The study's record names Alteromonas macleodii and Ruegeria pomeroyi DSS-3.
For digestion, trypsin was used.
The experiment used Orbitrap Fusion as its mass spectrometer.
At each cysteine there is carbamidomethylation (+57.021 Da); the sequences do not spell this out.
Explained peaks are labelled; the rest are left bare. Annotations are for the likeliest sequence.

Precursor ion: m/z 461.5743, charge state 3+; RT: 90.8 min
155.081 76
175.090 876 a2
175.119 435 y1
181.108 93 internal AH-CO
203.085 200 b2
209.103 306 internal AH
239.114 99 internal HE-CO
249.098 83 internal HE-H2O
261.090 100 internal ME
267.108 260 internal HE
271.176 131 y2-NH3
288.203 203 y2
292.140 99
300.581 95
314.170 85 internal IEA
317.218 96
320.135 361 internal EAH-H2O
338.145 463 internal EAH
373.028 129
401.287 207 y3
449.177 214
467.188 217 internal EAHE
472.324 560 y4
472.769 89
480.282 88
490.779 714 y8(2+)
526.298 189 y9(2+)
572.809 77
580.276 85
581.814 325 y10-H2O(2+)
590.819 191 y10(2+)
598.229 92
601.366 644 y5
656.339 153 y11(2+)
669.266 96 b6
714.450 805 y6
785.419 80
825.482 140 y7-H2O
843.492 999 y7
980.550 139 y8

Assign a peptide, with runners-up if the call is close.
AMEAHEIEALIR
Reliability: 99%
Competing matches: none

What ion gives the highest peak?
The ion y7 gives the peak at m/z 843.492; it corresponds to the last 7 residues (EIEALIR), charge 1+.

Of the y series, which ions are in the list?
y1, y2, y3, y4, y5, y6, y7, y8, y9, y10 and y11.